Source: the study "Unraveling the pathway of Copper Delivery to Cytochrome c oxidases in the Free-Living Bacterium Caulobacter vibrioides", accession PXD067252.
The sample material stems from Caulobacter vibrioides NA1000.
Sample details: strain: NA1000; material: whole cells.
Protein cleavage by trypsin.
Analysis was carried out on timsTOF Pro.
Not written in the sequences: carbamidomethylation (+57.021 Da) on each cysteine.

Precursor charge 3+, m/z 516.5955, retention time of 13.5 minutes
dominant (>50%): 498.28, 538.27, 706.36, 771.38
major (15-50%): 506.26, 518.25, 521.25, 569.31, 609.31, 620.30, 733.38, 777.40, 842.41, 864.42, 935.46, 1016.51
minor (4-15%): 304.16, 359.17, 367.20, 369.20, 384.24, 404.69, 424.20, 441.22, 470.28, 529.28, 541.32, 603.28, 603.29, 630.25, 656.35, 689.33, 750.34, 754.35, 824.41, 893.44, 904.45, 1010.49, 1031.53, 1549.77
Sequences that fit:
  RLNNASDAPAPHER, very high, 99%
PTMs: none | Molecular formula: C63H102N24O22 | Theoretical neutral mass: 1546.7601 Da | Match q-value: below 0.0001 | From protein: UvrABC system protein A (uvrA, A0A0H3CB72) | Residues: 671-684 | Residues whose order the peaks leave open: R1-N3, E13-R14
Fragment annotation: 304.16 = y2 | 384.24 = b3 | 424.20 = y3-NH3 | 441.22 = y3 | 470.28 = a4 | 498.28 = b4 | 521.25 = y4-NH3 | 538.27 = y4 | 541.32 = a5 | 569.31 = b5 | 609.31 = y5 | 656.35 = b6 | 689.33 = y6-NH3 | 706.36 = y6 | 754.35 = b7-NH3 | 771.38 = b7 | 777.40 = y7 | 824.41 = b8-H2O | 842.41 = b8 | 1010.49 = b10